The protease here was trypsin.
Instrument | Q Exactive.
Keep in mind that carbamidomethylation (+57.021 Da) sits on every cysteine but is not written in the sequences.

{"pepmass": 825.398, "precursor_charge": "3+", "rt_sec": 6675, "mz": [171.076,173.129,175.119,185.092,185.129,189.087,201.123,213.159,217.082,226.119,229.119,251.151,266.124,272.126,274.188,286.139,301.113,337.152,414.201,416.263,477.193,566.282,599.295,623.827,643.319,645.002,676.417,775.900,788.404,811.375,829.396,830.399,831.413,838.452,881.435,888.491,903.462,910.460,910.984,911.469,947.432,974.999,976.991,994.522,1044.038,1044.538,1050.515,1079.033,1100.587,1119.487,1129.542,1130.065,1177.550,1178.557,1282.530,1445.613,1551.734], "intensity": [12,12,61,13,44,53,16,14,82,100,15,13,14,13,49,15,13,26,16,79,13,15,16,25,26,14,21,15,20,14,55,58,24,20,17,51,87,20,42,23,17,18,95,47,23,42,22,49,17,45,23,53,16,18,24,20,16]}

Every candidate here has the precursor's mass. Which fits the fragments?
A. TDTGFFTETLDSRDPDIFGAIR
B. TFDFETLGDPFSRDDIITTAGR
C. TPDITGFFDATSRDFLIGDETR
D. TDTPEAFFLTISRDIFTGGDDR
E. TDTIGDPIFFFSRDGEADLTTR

Candidate A, TDTGFFTETLDSRDPDIFGAIR.

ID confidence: confident, 99%
Assigned peaks: 175.119 y1; 189.087 a2; 217.082 b2; 416.263 y4; 623.827 y11++; 676.417 y6; 788.404 y14++; 888.491 y8; 903.462 y16++; 947.432 b17-H2O++; 976.991 y17++; 1050.515 y18++; 1079.033 y19++; 1129.542 y20++; 1178.557 y21-NH3++